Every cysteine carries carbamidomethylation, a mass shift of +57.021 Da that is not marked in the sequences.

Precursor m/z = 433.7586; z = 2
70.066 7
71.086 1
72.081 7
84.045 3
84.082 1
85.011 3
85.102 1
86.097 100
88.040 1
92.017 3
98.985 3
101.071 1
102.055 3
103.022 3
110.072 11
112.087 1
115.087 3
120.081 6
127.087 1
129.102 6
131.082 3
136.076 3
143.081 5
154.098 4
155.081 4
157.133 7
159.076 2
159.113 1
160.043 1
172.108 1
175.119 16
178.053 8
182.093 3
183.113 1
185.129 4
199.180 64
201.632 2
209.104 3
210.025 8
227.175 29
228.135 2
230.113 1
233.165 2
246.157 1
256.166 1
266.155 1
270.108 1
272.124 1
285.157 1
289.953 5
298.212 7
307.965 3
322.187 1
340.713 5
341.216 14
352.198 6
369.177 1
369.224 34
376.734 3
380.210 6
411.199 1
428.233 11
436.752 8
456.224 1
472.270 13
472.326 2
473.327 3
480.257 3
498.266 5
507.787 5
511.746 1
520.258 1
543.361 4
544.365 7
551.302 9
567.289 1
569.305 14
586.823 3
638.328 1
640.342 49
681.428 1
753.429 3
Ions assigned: 175.119 is y1 +R, 369.224 is y3 +PP, 498.266 is y4 +E, 569.305 is y5 +A, 285.157 is y5++, 640.342 is y6 +A, 753.429 is y7 +L, 227.175 is b2 +LL, 298.212 is b3 +A, 352.198 is y3-NH3, 480.257 is y4-H2O, 199.180 is a2, 115.087 is internal AA-CO, 143.081 is internal AA, 157.133 is internal LA-CO, 185.129 is internal LA, 256.166 is internal LAA, 272.124 is internal AAE, 369.177 is internal AAEP, 70.066 is imm. P, 84.045 is imm. E-H2O, 86.097 is imm. L/I, 102.055 is imm. E, 112.087 is imm. R-NH3
Plausible peptides:
1. LLAAEPPR: 99%
Molecular formula: C39H67N11O11
Error: +0.6 ppm
Intensity explained: 63%
Bonds covered: 6 of 7
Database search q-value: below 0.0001
From protein: PvdP (pvdP, Q9I188)
Location: 104-111
Protein's organism: Pseudomonas aeruginosa
Precursor neutral mass: 865.503 Da
Order taken from the database: none

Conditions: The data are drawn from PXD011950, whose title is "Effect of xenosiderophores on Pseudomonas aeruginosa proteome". Biological source: Pseudomonas aeruginosa PAO1. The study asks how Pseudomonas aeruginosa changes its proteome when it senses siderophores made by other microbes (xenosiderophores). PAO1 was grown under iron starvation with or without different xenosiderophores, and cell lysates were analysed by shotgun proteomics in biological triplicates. Recorded for this sample: strain: PAO1; material: cell lysate; medium: iron-starvation medium. Enzyme used for proteolysis: trypsin. The peptides were measured on Q Exactive.